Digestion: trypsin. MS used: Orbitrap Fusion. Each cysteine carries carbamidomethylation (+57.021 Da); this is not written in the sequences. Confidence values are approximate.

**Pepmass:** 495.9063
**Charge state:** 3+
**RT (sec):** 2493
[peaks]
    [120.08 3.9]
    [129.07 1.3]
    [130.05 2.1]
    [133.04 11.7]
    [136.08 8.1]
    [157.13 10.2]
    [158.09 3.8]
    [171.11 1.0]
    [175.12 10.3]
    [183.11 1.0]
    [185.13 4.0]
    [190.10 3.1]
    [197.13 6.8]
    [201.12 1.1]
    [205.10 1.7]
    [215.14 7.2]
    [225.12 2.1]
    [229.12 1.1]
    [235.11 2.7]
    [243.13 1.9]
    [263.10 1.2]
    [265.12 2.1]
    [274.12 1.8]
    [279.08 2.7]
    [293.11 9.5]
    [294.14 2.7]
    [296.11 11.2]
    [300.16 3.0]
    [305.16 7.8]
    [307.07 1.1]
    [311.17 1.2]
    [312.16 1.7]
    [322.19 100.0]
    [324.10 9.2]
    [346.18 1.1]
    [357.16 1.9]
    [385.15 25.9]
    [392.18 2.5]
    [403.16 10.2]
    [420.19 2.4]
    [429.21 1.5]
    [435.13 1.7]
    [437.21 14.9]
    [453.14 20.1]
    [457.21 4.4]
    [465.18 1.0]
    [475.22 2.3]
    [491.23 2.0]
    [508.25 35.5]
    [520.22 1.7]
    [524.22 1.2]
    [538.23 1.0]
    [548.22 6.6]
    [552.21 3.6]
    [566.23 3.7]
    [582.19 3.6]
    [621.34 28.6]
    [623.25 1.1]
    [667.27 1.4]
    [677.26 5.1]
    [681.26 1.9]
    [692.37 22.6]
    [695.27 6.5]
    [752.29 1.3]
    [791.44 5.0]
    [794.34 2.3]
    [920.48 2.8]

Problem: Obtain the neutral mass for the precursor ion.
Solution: It is 1484.697 Da, since (m/z − 1.00728) × 3 gives that value.

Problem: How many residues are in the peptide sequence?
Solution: Length: 12 residues.

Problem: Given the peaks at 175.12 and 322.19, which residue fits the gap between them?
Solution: Observed difference: 147.07. Matching residue: phenylalanine (F). Residue mass: 147.07.

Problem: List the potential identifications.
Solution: EICYEVALADFR
Reliability: 99%
Alternative assignments: none close

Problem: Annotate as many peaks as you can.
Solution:
- 322.19: y2
- 508.25: y4
- 621.34: y5
- 385.15: b3-18
- 692.37: y6
- 453.14: internal CYE
- 437.21: y3
- 133.04: imm(C(cam))
- 296.11: internal CY-28
- 175.12: y1
- 403.16: b3
- 157.13: internal AL-28
- 293.11: internal YE
- 324.10: internal CY
- 136.08: imm(Y)
- 305.16: y2-17
- 215.14: a2
- 548.22: b4-18
- 695.27: b5
- 677.26: b5-18
- 791.44: y7
- 185.13: internal AL
- 120.08: imm(F)
- 158.09: y1-17
- 566.23: b4
- 552.21: internal CYEV
- 300.16: internal EVA
- 920.48: y8
- 235.11: internal DF-28
- 392.18: internal YEV
- 420.19: y3-17
- 794.34: b6
- 265.12: internal YE-28
- 225.12: b2-18
- 491.23: y4-17
- 243.13: b2
- 274.12: internal IC
- 435.13: internal CYE-18
- 667.27: a5
- 263.10: internal DF
- 311.17: y5^2
- 229.12: internal EV
- 201.12: internal EV-28
- 538.23: a4
- 171.11: internal VA